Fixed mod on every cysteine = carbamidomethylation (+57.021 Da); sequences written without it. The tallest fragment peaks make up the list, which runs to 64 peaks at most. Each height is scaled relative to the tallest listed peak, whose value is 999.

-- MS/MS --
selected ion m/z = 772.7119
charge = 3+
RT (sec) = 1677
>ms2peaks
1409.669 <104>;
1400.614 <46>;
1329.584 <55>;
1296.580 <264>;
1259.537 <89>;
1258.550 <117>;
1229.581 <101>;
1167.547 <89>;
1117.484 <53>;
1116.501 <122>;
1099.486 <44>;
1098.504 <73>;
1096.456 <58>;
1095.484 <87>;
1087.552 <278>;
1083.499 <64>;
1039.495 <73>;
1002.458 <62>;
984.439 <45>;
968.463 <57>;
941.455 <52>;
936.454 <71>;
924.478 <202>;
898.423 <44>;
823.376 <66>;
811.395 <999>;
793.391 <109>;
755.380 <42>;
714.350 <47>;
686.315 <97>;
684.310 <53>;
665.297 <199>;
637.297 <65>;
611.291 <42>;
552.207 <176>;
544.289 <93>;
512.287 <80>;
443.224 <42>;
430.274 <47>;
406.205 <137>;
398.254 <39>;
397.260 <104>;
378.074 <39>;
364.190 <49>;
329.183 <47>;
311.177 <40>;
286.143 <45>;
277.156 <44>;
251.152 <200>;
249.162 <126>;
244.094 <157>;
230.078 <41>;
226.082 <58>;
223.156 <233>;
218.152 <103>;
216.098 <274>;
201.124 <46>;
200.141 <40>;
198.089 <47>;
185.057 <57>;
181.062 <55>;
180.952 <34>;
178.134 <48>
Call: NEGGTNLTNTNIYIPSDDHIK
Probability correct: 0.99
Alternatives: n/a
Theoretical neutral mass: 2315.1030 Da | Mass error: +4.7 ppm | Bonds covered: 10 of 20 | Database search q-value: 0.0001 | Precursor neutral mass: 2315.114 Da | Order taken from the database: N1-E2, G3-L7, T8-T10, S16-D17, H19-K21
Ions assigned:
| m/z | ion |
|---|---|
| 811.40 | y7+ |
| 1087.55 | y9+ |
| 216.10 | a2+ |
| 223.16 | int(HI-CO) |
| 924.48 | y8+ |
| 251.15 | int(HI) |
| 665.30 | int(PSDDHI) |
| 552.21 | int(PSDDH) |
| 244.09 | b2+ |
| 406.21 | y7++ |
| 249.16 | int(IY-CO) |
| 1116.50 | b11+ |
| 793.39 | y7-H2O+ |
| 397.26 | y3+ |
| 1229.58 | b12+ |
| 686.32 | b7+ |
| 512.29 | y4+ |
| 1002.46 | b10+ |
| 226.08 | b2-H2O+ |
| 329.18 | int(TNL) |
| 714.35 | y6+ |
| 984.44 | b10-H2O+ |
| 277.16 | int(IY) |

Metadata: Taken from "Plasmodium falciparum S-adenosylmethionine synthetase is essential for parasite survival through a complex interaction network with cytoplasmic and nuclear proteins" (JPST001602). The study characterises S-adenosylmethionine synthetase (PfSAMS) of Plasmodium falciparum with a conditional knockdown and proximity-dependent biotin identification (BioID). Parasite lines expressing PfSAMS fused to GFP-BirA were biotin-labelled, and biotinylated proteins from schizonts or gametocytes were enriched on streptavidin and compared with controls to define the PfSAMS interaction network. Recorded for this sample: organism: Plasmodium falciparum; strain: NF54; extract: streptavidin pull-down of biotinylated proteins; method: nanoLC-MS/MS Orbitrap Exploris 480 DDA positive mode. The protease used was trypsin. Fragmentation was carried out by HCD.